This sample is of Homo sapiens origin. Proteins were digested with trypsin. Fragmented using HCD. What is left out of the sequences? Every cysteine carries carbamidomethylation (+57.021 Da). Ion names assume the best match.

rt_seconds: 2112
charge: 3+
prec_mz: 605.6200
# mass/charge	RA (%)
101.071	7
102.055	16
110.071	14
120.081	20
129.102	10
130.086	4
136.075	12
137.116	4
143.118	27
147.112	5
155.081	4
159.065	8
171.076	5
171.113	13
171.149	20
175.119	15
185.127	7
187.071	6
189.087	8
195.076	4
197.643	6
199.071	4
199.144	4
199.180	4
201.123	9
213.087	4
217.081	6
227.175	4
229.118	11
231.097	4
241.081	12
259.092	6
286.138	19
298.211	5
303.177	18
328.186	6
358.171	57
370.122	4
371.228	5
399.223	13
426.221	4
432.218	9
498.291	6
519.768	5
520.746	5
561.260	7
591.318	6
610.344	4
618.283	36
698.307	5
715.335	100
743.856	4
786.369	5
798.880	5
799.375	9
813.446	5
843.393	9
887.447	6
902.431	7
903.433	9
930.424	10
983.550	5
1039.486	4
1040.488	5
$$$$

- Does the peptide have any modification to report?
  No, nothing to report.

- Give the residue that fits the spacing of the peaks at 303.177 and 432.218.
  gap=129.041; residue=glutamate (E); residue mass=129.043

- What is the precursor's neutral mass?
  Computed: 1813.838 Da. Method: (m/z − 1.00728) × 3.

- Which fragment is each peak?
  - y1, 175.119
- y2, 303.177
- y3, 432.218
- y4, 561.260
- y5, 618.283
- y6, 715.335
- y6^2, 358.171
- y7, 786.369
- y8, 843.393
- y9, 930.424
- b2, 171.113
- b3, 286.138
- b4, 399.223
- b5, 498.291
- y6-17, 698.307
- a2, 143.118
- a4, 371.228
- int(PG), 155.081
- int(GE), 187.071
- int(ES-28), 189.087
- int(ES-18), 199.071
- int(DL-28), 201.123
- int(ES), 217.081
- int(DL), 229.118
- int(EE-28), 231.097
- int(EE-18), 241.081
- int(EE), 259.092
- int(VDL), 328.186
- Q immonium, 101.071
- E immonium, 102.055

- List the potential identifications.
  AVDLVEEESGAPGEEQR
ID confidence: near certain, 99%